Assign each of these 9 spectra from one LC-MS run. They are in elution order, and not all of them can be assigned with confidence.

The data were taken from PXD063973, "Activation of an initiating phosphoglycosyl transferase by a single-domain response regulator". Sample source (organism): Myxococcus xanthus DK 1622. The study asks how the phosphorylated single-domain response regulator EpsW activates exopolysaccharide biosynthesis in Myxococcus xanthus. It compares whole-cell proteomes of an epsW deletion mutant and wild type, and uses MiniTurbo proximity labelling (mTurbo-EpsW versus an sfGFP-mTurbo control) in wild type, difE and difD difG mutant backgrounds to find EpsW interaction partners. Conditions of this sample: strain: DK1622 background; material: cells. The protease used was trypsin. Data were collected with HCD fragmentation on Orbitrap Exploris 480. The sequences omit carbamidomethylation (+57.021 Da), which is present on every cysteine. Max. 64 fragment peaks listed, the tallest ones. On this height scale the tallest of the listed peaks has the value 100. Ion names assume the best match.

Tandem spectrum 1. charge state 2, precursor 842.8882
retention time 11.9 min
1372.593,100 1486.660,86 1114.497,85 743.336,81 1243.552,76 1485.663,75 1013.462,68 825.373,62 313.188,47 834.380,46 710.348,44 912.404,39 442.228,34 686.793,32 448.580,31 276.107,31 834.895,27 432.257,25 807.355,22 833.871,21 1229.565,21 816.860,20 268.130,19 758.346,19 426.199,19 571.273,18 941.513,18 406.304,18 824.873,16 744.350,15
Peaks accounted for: none
Top hit: no reliable match

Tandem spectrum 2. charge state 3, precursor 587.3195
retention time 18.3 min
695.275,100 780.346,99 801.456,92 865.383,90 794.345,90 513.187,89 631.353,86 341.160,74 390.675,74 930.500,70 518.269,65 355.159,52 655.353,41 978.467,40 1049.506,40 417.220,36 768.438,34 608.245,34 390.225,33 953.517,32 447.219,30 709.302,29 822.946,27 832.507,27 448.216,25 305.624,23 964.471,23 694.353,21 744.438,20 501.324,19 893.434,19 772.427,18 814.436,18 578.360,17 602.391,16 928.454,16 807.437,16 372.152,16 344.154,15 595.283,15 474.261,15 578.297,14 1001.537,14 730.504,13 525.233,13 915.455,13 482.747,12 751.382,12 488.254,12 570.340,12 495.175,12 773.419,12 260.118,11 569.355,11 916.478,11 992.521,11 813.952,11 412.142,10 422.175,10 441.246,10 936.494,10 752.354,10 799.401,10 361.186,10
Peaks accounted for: {"655.353": "y6", "768.438": "y7 +L", "953.517": "y9 +GQ", "595.283": "b5", "694.353": "b6 +V", "807.437": "b7 +L", "992.521": "b9 +GQ", "772.427": "b14++", "822.946": "b15++ +T", "936.494": "y9-NH3", "488.254": "b9-NH3++", "814.436": "b15-NH3++"}
Top hit: VHKDDVLGQLNRPATP - good, 90%
Share of listed intensity explained: 13%

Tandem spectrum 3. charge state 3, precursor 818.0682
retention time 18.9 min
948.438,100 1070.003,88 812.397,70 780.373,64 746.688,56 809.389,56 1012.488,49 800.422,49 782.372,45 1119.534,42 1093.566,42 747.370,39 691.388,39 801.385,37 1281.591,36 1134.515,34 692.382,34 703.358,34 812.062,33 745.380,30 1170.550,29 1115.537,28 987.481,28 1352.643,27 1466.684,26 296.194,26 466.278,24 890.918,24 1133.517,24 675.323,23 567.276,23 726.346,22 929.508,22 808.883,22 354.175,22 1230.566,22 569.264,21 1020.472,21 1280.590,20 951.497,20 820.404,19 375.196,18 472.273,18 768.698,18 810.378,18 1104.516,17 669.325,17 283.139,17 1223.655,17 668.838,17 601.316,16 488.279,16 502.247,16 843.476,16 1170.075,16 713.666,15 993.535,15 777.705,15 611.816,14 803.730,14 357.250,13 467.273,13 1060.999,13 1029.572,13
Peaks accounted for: {"375.196": "y3 +EAR", "488.279": "y4 +I", "745.380": "y6 +QE", "987.481": "y9 +GGQ", "1115.537": "y11 +GA", "1230.566": "y12 +D", "948.438": "y18++", "1012.488": "y19++ +K", "1070.003": "y20++ +D", "713.666": "y20+++", "1119.534": "y21++ +V", "746.688": "y21+++", "1170.075": "y22++ +T", "780.373": "y22+++", "611.816": "b11++", "669.325": "b12++ +D", "1060.999": "y20-H2O++", "296.194": "b3-H2O", "812.062": "prec-H2O+++", "812.397": "prec-NH3+++"}
Top hit: ITVDKDNTTIVDGAGGQQEIEAR with a sodium ion in place of a proton (+21.982 Da); the site is not settled - good, 90%

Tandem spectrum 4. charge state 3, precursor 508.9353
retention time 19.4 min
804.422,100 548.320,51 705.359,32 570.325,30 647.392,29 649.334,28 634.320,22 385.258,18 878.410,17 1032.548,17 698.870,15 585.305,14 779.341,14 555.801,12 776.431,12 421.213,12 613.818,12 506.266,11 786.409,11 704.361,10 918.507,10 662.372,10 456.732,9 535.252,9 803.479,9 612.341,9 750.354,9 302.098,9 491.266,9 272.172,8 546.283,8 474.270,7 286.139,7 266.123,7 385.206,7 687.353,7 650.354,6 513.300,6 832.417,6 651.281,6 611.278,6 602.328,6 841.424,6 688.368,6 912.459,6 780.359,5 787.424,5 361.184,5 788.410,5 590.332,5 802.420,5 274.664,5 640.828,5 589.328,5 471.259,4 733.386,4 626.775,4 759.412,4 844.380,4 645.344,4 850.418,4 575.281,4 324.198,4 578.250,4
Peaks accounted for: {"272.172": "y2 +RP", "385.258": "y3 +I", "548.320": "y4 +Y", "274.664": "y4++", "647.392": "y5 +V", "324.198": "y5++", "803.479": "y7 +GV", "918.507": "y8 +D", "1032.548": "y9 +N", "585.305": "y10++ +H", "613.818": "y11++ +G", "649.334": "y12++ +A", "698.870": "y13++ +V", "779.341": "b9", "878.410": "b10 +V", "705.359": "b14++", "640.828": "y12-NH3++", "850.418": "a10", "266.123": "int(AGH)"}
Top hit: GAVAGHNDGVVYIRP - firm, 99%
Share of listed intensity explained: 40%

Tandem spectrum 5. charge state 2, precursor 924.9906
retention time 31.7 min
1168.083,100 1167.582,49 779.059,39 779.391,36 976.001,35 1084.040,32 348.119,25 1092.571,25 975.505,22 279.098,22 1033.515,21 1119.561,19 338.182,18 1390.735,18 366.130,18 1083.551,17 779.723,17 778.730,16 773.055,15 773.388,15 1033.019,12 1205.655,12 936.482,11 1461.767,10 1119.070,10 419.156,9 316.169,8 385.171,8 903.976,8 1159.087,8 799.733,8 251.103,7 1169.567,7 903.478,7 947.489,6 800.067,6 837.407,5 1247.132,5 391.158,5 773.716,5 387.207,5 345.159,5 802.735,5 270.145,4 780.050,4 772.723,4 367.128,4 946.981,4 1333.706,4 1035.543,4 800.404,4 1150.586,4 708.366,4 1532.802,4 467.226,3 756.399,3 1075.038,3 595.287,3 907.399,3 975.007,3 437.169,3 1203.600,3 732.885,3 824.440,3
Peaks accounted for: {"467.226": "y3 +YER", "595.287": "y4 +Q", "708.366": "y5 +L", "837.407": "y6 +E", "936.482": "y7 +V", "1035.543": "y8 +V", "1092.571": "y9 +G", "1205.655": "y10 +L", "1333.706": "y11 +Q", "1390.735": "y12 +G", "1461.767": "y13 +A", "1532.802": "y14 +A", "316.169": "b3 +MAL", "387.207": "b4 +A", "756.399": "b8"}
Top hit: MALAAGQLGVVELQYER selected as M+1 - good, 90%
Share of listed intensity explained: 15%

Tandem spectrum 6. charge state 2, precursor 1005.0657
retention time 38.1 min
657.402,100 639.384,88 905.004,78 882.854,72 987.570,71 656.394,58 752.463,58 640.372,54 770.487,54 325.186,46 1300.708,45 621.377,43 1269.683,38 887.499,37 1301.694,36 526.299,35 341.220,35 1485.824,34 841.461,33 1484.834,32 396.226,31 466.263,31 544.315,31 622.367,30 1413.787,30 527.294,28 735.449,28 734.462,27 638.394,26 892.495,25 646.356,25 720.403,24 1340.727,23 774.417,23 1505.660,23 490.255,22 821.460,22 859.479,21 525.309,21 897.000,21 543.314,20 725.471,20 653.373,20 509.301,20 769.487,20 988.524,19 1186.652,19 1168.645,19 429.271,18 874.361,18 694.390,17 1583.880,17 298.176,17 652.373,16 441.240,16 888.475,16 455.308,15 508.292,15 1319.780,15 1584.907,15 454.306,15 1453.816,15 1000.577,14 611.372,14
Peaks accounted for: {"490.255": "y5", "646.356": "y6 +R", "774.417": "y7 +Q", "887.499": "y8 +L", "1000.577": "y9 +L", "1186.652": "y10 +W", "1300.708": "y11 +N", "1413.787": "y12 +I", "1484.834": "y13 +A", "1583.880": "y14 +V", "905.004": "y16++ +PQ", "298.176": "b3 +TVP", "525.309": "b5 +QV", "1168.645": "y10-H2O", "325.186": "int(VPQ)", "396.226": "int(PQVA)"}
Top hit: TVPQVAINWLLQRPSVST - firm, 99%
Share of listed intensity explained: 24%

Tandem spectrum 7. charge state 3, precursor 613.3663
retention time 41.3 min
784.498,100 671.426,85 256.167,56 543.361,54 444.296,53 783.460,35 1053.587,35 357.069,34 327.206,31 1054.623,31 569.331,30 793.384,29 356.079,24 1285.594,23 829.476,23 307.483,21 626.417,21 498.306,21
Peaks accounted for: {"444.296": "y4", "543.361": "y5 +V", "671.426": "y6 +Q", "784.498": "y7 +L", "1054.623": "y10 +GNV", "256.167": "b3 +ALA", "569.331": "b6 +LAE", "783.460": "b8 +LT", "1053.587": "b11 +GNV"}
Top hit: ALALAELTGNVLQVGLVR selected as M+1 - good, 90%
Share of listed intensity explained: 68%

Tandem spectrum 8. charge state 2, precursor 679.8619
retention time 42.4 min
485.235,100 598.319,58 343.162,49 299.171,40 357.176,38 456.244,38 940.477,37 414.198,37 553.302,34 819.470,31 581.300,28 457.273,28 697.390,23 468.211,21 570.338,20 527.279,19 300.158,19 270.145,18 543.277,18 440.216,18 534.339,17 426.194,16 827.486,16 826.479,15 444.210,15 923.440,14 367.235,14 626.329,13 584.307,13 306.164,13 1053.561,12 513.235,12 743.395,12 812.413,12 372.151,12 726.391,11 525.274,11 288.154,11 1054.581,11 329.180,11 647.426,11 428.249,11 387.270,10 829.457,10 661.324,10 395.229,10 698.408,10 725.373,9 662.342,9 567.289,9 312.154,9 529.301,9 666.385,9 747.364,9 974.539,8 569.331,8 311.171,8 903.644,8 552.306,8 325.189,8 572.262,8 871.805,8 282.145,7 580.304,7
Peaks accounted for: {"306.164": "y3 +SSL", "662.342": "y6 +DQL", "300.158": "b3 +ADL", "414.198": "b4 +N", "485.235": "b5 +A", "598.319": "b6 +I", "697.390": "b7 +V", "812.413": "b8 +D", "940.477": "b9 +Q", "1053.561": "b10 +L", "288.154": "y3-H2O", "529.301": "y5-H2O", "743.395": "y7-H2O", "282.145": "b3-H2O", "468.211": "b5-NH3", "580.304": "b6-H2O", "581.300": "b6-NH3", "923.440": "b9-NH3", "299.171": "int(LNA)", "311.171": "int(QLS-H2O)", "329.180": "int(QLS)", "343.162": "int(DLN)", "357.176": "int(DQL)", "444.210": "int(DQLS)", "456.244": "int(IVDQ)"}
Top hit: ADLNAIVDQLSSL - firm, 99%
Share of listed intensity explained: 55%

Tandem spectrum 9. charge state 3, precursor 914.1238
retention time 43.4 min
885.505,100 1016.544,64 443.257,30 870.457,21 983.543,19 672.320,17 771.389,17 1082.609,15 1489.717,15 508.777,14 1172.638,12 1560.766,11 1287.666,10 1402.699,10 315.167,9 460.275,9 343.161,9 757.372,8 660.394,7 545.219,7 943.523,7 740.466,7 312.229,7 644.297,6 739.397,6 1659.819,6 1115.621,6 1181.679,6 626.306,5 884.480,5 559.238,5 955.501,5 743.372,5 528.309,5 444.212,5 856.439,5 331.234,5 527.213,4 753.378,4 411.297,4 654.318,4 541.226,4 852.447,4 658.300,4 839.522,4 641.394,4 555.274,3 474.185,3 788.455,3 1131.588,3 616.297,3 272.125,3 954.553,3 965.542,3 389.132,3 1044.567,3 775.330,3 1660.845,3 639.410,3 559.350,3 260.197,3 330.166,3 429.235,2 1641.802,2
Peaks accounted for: {"660.394": "y6", "943.523": "y9 +PDA", "1044.567": "y10 +T", "1131.588": "y11 +S", "1287.666": "y24-H2O++"}
Top hit: M[Oxidation]EATVLDSWVLAEFSTPDALVTATR selected as M+1 - tentative, 50%; alternatively another sequence or form - tentative, 50%